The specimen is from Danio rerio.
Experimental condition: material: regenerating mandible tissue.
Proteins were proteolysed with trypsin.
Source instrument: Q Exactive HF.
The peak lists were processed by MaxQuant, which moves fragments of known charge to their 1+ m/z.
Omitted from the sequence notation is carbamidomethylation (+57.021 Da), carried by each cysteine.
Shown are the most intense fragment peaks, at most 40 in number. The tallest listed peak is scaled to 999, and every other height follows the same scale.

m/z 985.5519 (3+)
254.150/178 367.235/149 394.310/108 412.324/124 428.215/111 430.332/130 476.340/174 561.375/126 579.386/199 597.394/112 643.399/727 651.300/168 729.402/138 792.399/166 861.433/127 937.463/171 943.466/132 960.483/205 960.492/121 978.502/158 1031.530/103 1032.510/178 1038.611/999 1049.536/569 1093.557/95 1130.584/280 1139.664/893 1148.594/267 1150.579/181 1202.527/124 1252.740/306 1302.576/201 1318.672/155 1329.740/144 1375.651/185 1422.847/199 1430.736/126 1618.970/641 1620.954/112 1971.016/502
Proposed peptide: QNHVVDVSVAVSTPVGLITPIVFNAHIK
Confidence in the match: probable, 90%
Chemical formula: C135H220N36O38
Intensity explained: 58%
Bond coverage: 10 of 27
From protein: Acetyltransferase component of pyruvate dehydrogenase complex (dlat, Q804C3)
Position in protein: 510-537
Measured neutral mass: 2953.634 Da
Order taken from the database: Q1-V7, S8-V9, S12-T13, P14-V15, G16-L17, P20-V22, F23-K28
Peak annotations: {"PVG internal": 254.150, "PVGL internal": 367.235, "y6": 729.402, "b7": 792.399, "b8-H2O": 861.433, "b9-H2O": 960.492, "b9": 978.502, "b10-H2O": 1031.530, "b10-NH3": 1032.510, "y9": 1038.611, "b10": 1049.536, "b11-H2O": 1130.584, "y10": 1139.664, "b11": 1148.594, "y11": 1252.740, "b13-H2O": 1318.672, "y13": 1422.847, "y15": 1618.970}